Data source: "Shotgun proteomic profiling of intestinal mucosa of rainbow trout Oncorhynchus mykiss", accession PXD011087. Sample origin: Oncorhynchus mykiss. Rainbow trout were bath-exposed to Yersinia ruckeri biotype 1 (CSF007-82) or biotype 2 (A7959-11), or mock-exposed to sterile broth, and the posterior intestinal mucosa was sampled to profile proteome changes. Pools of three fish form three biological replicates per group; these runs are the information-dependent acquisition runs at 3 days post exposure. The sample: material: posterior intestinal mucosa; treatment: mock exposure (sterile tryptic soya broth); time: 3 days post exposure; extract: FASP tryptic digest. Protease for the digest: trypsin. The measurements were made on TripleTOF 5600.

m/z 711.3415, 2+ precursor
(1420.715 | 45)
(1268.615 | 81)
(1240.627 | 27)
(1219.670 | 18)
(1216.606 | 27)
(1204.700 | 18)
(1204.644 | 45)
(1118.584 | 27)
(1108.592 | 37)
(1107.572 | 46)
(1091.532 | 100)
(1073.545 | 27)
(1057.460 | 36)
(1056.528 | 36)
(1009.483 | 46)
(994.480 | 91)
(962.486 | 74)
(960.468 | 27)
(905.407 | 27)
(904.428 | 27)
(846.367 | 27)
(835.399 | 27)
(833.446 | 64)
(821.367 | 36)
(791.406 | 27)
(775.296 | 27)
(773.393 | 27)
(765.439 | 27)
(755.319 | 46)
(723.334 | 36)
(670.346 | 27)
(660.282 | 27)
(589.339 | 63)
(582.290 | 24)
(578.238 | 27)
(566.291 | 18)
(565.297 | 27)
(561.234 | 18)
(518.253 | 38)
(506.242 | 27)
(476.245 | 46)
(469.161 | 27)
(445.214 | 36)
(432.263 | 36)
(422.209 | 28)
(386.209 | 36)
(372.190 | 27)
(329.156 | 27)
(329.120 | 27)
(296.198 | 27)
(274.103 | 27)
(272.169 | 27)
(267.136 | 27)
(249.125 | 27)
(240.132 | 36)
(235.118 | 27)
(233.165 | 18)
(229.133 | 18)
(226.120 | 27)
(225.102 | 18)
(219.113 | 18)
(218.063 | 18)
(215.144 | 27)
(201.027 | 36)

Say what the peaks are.
b2 (218.063); y3-NH3 (372.190); y4 (476.245); y5 (589.339); y7 (833.446); y8 (962.486); y9-H2O (1073.545); y9 (1091.532); y10 (1204.644)

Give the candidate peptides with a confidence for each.
GC[+57.0215]LEEMILSVDR
Posterior probability: 99%

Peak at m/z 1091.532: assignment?
Identity of m/z 1091.532: y9 - the last 9 residues (EEMILSVDR), charge 1+.

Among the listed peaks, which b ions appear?
b2.